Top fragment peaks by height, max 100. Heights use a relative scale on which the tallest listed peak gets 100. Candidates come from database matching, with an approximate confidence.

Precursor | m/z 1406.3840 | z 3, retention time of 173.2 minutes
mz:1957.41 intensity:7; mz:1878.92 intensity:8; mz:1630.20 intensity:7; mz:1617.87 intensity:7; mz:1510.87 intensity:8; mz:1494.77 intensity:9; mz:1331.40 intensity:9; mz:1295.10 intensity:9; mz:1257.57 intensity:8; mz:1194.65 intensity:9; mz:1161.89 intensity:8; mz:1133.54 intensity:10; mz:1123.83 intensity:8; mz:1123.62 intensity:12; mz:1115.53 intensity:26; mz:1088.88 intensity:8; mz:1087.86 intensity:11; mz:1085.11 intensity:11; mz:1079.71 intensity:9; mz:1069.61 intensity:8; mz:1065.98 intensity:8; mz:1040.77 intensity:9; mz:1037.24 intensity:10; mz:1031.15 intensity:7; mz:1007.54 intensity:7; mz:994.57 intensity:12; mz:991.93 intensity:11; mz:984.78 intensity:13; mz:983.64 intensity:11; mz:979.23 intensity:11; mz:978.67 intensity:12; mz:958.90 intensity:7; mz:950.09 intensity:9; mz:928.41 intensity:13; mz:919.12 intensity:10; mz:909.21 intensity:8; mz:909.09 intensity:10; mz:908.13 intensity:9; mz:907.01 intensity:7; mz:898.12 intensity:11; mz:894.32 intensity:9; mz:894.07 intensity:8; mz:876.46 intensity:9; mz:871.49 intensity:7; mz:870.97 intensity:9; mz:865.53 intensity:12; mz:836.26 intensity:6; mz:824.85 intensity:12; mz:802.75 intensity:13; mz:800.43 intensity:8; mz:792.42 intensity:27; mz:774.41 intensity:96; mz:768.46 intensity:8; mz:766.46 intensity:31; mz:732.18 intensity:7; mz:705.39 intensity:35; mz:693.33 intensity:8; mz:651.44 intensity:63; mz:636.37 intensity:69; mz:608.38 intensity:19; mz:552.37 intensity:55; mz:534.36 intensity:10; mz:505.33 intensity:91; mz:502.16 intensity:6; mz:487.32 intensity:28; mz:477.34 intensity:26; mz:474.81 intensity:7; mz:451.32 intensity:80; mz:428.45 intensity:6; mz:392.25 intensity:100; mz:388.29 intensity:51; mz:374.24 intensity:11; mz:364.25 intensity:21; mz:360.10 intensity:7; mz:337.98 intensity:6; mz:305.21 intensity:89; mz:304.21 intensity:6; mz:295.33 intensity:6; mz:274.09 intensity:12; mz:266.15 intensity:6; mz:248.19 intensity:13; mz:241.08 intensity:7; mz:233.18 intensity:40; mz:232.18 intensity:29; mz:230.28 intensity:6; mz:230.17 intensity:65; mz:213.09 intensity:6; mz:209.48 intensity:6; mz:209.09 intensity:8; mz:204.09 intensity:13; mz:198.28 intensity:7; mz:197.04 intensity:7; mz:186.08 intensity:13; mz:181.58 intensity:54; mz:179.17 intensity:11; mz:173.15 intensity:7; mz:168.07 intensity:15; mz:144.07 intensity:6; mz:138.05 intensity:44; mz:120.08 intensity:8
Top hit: [TMTpro]-SLMSS[Phospho]PEDLT[Phospho]K[TMTpro]DFEELK[TMTpro]AEEVDVTK[TMTpro] (0.65); alternatively [TMTpro]-SLMS[Phospho]SPEDLT[Phospho]K[TMTpro]DFEELK[TMTpro]AEEVDVTK[TMTpro] (0.35)
Too few site-determining ions to place the modification firmly.
Protein: Microtubule-associated protein 1B (MAP1B, P46821)
Taxon: Homo sapiens
Precursor neutral mass: 4216.130 Da
Identified fragments for the first candidate:
immonium F: 120.08
cleaved tag: 305.21
a1+: 364.25
b1+: 392.25
y1+: 451.32
a2+: 477.34
b2-H2O+: 487.32
b2+: 505.33
y2-H2O+: 534.36
y2+: 552.37
a3+: 608.38
b3+: 636.37
y3+: 651.44
b4-H2O+: 705.39
y4+: 766.46
b5-H3PO4+: 792.42
y5+: 865.53
y6+: 994.57
y7+: 1123.62
b8-H3PO4+: 1133.54
y8+: 1194.65

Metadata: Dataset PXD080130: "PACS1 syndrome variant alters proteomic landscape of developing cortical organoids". The analysed material came from Homo sapiens. Organoids were sonicated and digested with trypsin on S-Traps, then labelled in five TMTpro 16-plexes with a pooled reference channel. Peptides were split for high-pH reverse-phase fractionation (8 fractions) and Fe-NTA phosphopeptide enrichment (5 fractions), then analysed on an Orbitrap Fusion Lumos. Experimental condition: material: cortical organoids. Enzyme: trypsin. The spectra come from Orbitrap Fusion Lumos, and fragmentation was by HCD.